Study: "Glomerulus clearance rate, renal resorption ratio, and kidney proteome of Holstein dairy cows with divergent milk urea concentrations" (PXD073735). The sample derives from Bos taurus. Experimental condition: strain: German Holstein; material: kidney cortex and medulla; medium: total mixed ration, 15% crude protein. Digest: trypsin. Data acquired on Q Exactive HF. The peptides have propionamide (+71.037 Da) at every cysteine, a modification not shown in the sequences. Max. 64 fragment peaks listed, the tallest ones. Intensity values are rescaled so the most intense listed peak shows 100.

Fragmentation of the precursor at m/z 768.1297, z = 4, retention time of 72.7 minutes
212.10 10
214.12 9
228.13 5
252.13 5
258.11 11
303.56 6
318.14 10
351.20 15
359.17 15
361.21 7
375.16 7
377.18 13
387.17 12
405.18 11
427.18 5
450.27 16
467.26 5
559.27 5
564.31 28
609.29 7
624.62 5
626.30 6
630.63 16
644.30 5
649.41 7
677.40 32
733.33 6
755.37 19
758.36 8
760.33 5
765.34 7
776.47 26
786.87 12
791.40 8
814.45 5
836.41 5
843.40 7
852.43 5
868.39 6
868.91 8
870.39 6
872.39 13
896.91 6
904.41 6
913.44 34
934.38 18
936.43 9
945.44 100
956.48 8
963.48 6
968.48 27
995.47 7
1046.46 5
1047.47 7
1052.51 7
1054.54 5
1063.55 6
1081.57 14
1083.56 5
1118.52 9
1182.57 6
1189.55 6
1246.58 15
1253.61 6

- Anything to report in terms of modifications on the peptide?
  Yes. Modification list: oxidation on M27.

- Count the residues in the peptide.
  The peptide has 31 residues.

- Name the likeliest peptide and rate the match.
  EAGFPPGVVNIVPGYGPTAGAAISSHM(ox)DVDK [firm]

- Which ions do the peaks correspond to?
  214.12 -> internal-VN | 228.13 -> internal-NI | 252.13 -> internal-PPG | 258.11 -> b(3) | 318.14 -> internal-PGY | 351.20 -> internal-PPGV | 361.21 -> y(3) | 375.16 -> internal-PGYG | 377.18 -> a(4) | 387.17 -> b(4)-H2O | 405.18 -> b(4) | 450.27 -> internal-PPGVV | 467.26 -> internal-PGVVN | 559.27 -> y(5)-CH4SO | 564.31 -> internal-PPGVVN | 630.63 -> y(19)³⁺ | 755.37 -> b(8) | 758.36 -> y(15)²⁺ | 760.33 -> y(6) | 786.87 -> y(16)²⁺ | 868.39 -> y(17)²⁺ | 870.39 -> y(8)-CH4SO | 896.91 -> y(18)²⁺ | 913.44 -> y(19)-CH4SO²⁺ | 934.38 -> y(8) | 936.43 -> y(19)-H2O²⁺ | 945.44 -> y(19)²⁺ | 968.48 -> b(10) | 1047.47 -> y(9) | 1063.55 -> b(11)-H2O | 1081.57 -> b(11) | 1118.52 -> y(10) | 1182.57 -> y(12)-CH4SO | 1189.55 -> y(11) | 1246.58 -> y(12) | 1253.61 -> y(13)-CH4SO